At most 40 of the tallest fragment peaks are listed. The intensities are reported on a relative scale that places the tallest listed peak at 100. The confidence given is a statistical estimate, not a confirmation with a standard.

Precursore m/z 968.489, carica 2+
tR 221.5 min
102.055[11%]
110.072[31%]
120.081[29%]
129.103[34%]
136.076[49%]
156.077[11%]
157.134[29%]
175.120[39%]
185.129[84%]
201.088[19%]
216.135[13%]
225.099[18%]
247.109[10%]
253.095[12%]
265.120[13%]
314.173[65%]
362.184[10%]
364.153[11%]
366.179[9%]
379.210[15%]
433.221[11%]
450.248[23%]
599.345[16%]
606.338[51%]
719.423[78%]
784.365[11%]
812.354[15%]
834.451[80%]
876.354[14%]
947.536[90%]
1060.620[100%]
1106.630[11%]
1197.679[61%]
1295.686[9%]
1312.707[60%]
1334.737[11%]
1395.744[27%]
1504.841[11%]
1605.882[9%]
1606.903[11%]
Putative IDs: {"IAEYM(ox)N(deam)HLIDIGVAGFR": "99%"}
Modified residues: oxidation on M5 and deamidation on N6; Elemental formula: C87H134N22O26S; Monoisotopic mass: 1934.9560 Da; Matched intensity: 87%; Backbone bonds with an ion: 12 of 16; Neutral mass: 1934.963 Da; Residues the ladder does not order: I1-A2, Y4-M5, G12-V13, G15-F16
Fragment ions:
m/z 102.055: E immonium
m/z 110.072: H immonium
m/z 120.081: F immonium
m/z 136.076: Y immonium
m/z 157.134: a2
m/z 175.120: y1
m/z 185.129: b2
m/z 201.088: int AE
m/z 225.099: int N(deam)H-CO
m/z 253.095: int N(deam)H
m/z 314.173: b3
m/z 362.184: y3-NH3
m/z 364.153: int AEY
m/z 366.179: int N(deam)HL
m/z 379.210: y3
m/z 433.221: y4-NH3
m/z 450.248: y4
m/z 599.345: y11++
m/z 606.338: y6
m/z 719.423: y7
m/z 834.451: y8
m/z 876.354: b7
m/z 947.536: y9
m/z 1060.620: y10
m/z 1197.679: y11
m/z 1295.686: y12-NH3
m/z 1312.707: y12
m/z 1395.744: y13-CH4SO

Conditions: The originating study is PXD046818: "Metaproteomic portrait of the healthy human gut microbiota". The sample: organism: human gut metagenome; material: feces; clinical group: healthy. The enzyme used for digestion was trypsin. Fragmentation: HCD; instrument: orbitrap.